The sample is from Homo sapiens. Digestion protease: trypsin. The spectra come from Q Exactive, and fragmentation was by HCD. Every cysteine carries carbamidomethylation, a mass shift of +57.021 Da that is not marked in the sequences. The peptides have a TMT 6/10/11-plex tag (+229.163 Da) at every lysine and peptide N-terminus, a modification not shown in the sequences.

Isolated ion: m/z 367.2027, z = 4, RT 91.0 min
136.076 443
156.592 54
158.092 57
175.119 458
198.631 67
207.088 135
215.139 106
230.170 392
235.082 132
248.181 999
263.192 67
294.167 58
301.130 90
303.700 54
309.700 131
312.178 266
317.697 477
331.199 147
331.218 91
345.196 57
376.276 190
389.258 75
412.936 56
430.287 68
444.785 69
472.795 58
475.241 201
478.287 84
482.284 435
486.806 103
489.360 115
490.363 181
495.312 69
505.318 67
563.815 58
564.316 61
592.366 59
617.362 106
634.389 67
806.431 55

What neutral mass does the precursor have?
A neutral mass of 1464.782 Da follows from (m/z − 1.00728) × 4.

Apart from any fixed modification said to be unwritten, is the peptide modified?
No modification to report.

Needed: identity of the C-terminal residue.
The residue is arginine (R).

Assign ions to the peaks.
175.119: y1
312.178: y2
156.592: y2^2+
475.241: y3
331.218: b1
478.287: b2
634.389: b3
317.697: b3^2+
158.092: y1-17
294.167: y2-18
617.362: b3-17
136.076: imm Y
230.170: cleaved tag

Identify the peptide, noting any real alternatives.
{"TFRPPYYHR": 0.99}